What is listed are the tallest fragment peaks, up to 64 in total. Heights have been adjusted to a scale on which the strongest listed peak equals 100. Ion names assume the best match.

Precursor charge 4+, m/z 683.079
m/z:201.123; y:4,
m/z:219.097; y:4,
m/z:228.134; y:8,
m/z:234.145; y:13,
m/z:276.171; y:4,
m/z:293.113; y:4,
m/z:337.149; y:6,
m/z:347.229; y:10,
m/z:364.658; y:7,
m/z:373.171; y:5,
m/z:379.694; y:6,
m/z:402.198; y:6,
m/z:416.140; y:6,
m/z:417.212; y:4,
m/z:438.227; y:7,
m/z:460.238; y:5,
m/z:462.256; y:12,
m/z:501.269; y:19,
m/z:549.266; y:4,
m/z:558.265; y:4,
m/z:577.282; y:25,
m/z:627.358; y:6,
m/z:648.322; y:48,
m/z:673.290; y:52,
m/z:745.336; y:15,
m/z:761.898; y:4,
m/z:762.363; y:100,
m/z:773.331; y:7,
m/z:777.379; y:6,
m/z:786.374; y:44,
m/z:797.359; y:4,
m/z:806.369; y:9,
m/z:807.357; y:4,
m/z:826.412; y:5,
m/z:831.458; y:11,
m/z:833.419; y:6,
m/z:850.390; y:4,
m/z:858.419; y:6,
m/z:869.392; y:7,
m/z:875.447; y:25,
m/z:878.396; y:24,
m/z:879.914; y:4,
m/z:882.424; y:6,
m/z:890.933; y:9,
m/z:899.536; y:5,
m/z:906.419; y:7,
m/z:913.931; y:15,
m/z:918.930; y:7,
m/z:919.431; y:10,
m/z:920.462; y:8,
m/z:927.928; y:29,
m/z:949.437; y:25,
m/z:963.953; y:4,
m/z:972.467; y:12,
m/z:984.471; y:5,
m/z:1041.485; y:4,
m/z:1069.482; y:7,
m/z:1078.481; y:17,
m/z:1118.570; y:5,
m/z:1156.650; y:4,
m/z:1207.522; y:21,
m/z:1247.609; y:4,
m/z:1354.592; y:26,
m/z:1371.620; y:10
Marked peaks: y2 = 234.145, y3 = 347.229, y4 = 462.256, y5 = 577.282, y6 = 648.322, y7 = 762.363, y8 = 875.447, y8++ = 438.227, y11 = 1118.570, y12 = 1247.609, y14++ = 761.898, y15++ = 826.412, y16++ = 890.933, y17++ = 972.467, b5 = 558.265, b6 = 673.290, b6++ = 337.149, b7 = 786.374, b8 = 949.437, b9 = 1078.481, b10 = 1207.522, b11 = 1354.592, b13++ = 806.369, b15++ = 878.396, b16++ = 927.928, b17++ = 984.471, b18++ = 1041.485, y7-NH3 = 745.336, y7-NH3++ = 373.171, y8-NH3 = 858.419, y16-NH3++ = 882.424, y17-NH3++ = 963.953, b13-H2O++ = 797.359, b15-H2O++ = 869.392, b16-H2O++ = 918.930, internal LS = 201.123, internal IN = 228.134, internal FK = 276.171, internal YE = 293.113, internal KESG = 402.198, internal EGND = 416.140, b16-H2O++ isotope = 919.431
Sequences that fit: {"TREGNDLYEEFKESGVINADDLSK": "near certain"}
Monoisotopic mass: 2728.2828 Da | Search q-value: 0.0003 | Measured neutral mass: 2728.287 Da

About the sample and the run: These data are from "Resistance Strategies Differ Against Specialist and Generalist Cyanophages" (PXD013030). Sample conditions: organism: Synechococcus; treatment: cyanophage infection. Digestion: trypsin. Instrument: Q Exactive; fragmentation: HCD.